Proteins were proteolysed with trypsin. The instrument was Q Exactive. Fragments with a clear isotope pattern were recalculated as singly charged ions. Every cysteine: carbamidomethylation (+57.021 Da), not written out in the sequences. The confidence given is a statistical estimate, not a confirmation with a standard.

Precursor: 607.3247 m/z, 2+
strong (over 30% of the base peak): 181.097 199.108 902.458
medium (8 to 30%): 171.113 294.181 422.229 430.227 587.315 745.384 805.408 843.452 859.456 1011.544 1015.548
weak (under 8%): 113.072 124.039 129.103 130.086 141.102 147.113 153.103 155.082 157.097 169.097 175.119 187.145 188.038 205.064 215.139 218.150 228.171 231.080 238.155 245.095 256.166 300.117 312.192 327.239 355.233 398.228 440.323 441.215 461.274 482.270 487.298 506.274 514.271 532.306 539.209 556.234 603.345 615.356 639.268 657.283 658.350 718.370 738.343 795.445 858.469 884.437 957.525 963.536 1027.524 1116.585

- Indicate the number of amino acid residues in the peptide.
  Its length is 12 residues.

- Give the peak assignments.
  y1 147.11
y4 461.27
y5 532.31
y6 603.35
y7 718.37
y8 805.41
y9 902.46
y10 1015.55
y11 1116.59
b2 199.11
b3 312.19
y1-H2O 129.10
y1-NH3 130.09
y2-H2O 228.17
y9-H2O 884.44
b2-H2O 181.10
b3-H2O 294.18
a2 171.11
int(TL-CO) 187.15
int(TL) 215.14
int(PSD) 300.12
int(PSDAAN) 556.23

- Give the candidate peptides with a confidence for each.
  PTLPSDAANTVK
Conf.: near certain